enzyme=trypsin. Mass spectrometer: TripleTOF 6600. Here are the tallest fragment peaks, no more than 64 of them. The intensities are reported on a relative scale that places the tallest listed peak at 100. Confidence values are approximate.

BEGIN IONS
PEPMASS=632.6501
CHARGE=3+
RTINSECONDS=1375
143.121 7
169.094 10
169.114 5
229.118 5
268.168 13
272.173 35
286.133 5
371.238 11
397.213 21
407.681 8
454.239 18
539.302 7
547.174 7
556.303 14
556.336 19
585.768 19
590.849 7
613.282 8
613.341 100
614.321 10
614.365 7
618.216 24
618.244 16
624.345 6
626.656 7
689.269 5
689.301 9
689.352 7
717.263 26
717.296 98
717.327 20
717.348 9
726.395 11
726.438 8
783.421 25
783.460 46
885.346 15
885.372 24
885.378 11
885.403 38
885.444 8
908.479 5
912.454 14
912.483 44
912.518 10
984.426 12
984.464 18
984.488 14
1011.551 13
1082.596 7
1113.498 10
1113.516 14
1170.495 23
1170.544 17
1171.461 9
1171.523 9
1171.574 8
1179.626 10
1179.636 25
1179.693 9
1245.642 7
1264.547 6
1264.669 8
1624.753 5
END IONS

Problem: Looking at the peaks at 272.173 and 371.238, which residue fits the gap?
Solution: With a residue mass of 99.068, valine (V) matches the gap of 99.065.

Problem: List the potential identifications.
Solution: RC(cam)DDAVPAVEGIGGQVPR (very high, 99%)

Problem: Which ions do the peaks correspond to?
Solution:
ion	m/z
y2	272.173
y3	371.238
y6	613.341
y7	726.438
y8	783.460
y9	912.483
y10	1011.551
y11	1082.596
y12	1179.636
b6	717.296
b7++	407.681
b8	885.378
b9	984.464
b10	1113.498
b11	1170.544
b11++	585.768
b16	1624.753
y5-NH3	539.302
a6	689.301
precursor-H2O+++	626.656
internal VE	229.118